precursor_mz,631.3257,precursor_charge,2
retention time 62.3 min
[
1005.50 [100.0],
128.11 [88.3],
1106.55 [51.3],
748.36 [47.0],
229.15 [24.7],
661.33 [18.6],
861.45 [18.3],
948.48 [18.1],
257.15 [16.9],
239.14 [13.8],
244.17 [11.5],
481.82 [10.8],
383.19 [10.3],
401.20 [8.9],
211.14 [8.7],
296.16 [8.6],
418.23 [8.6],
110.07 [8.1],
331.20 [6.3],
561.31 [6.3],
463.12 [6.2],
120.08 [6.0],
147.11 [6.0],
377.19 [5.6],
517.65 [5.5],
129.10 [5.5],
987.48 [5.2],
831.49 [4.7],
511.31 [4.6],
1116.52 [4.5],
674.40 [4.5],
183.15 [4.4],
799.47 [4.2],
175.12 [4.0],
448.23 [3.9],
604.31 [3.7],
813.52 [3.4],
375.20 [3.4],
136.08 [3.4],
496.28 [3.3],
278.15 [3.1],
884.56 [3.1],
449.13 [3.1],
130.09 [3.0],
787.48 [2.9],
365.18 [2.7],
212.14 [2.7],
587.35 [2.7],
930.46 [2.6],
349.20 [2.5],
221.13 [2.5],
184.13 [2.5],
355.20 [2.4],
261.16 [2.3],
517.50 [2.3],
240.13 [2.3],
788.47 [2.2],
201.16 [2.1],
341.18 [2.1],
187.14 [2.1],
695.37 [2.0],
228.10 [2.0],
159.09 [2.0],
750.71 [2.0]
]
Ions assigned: [(147.11, "y1 +K"), (244.17, "y2 +P"), (331.20, "y3 +S"), (418.23, "y4 +S"), (604.31, "y5 +W"), (661.33, "y6 +G"), (748.36, "y7 +S"), (861.45, "y8 +L"), (948.48, "y9 +S"), (1005.50, "y10 +G"), (1106.55, "y11 +T"), (257.15, "b2 +(+42.01)-LT"), (401.20, "b4 +GS"), (129.10, "y1-H2O"), (130.09, "y1-NH3"), (930.46, "y9-H2O"), (239.14, "b2-H2O"), (296.16, "b3-H2O"), (383.19, "b4-H2O"), (496.28, "b5-H2O"), (128.11, "a1"), (229.15, "a2"), (159.09, "immonium W")]
Proposed peptides:
1) (+42.01)-LTGSLSGWSSPK (confidence 0.99)
Modifications: acetylation on the N-terminus
Monoisotopic mass: 1260.6350 Da
Mass error: +1.4 ppm
Intensity explained: 75%
From protein: Aconitate hydratase, mitochondrial (ACO2, Q99798)
Position in protein: 234-245

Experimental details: The sample is from Homo sapiens. The digesting enzyme was trypsin. The method of fragmentation was HCD.